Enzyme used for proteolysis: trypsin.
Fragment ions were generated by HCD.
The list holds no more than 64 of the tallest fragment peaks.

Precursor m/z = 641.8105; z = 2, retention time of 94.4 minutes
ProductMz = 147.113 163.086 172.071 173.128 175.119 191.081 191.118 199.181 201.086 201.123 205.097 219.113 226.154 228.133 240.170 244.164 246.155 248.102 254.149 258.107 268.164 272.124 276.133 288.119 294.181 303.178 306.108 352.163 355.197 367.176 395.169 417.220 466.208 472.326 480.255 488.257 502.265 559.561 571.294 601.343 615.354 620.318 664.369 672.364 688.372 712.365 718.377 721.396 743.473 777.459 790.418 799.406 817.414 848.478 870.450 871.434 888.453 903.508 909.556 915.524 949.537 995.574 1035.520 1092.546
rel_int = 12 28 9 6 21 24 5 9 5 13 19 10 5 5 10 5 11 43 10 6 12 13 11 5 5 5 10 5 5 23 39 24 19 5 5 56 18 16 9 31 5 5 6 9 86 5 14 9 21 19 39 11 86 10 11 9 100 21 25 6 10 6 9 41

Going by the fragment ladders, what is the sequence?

The precursor has m/z 641.8105 and charge 2+, which gives a neutral mass of 1281.606 Da.

Take water plus a proton (19.018) as the start and read the y series from the C-terminus:
y1 175.119: +156.101 = R
y2 303.178: +128.059 = Q
y3 417.220: +114.042 = N
y4 488.257: +71.037 = A
y5 601.343: +113.086 = L/I
y6 688.372: +87.029 = S
y7 817.414: +129.042 = E
y8 888.453: +71.039 = A
y9 1035.520: +147.067 = F
y10 1092.546: +57.026 = G
Interval from the last y ion to the full peptide (MH+): 190.07 = F with the terminal +43.01

The b series is read from the N-terminus and starts from a proton (1.007):
b1 191.081: +190.074 = F with the terminal +43.01
b2 248.102: +57.021 = G
b3 395.169: +147.067 = F
b4 466.208: +71.039 = A

Peptide: [Carbamyl]-FGFAESIANQR | calculated mass: 1281.610 Da. Telling L from I takes more than these masses.

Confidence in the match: 0.99
Peak identities: 163.086 -> a1, 173.128 -> internal-SI-28, 175.119 -> y1, 191.081 -> b1, 191.118 -> internal-FA-28, 201.086 -> internal-AE, 201.123 -> internal-SI, 205.097 -> internal-GF, 219.113 -> internal-FA, 248.102 -> b2, 276.133 -> internal-GFA, 288.119 -> internal-AES, 303.178 -> y2, 367.176 -> a3, 395.169 -> b3, 417.220 -> y3, 466.208 -> b4, 488.257 -> y4, 601.343 -> y5, 688.372 -> y6, 799.406 -> y7-18, 817.414 -> y7, 870.450 -> y8-18, 871.434 -> y8-17, 888.453 -> y8, 1035.520 -> y9, 1092.546 -> y10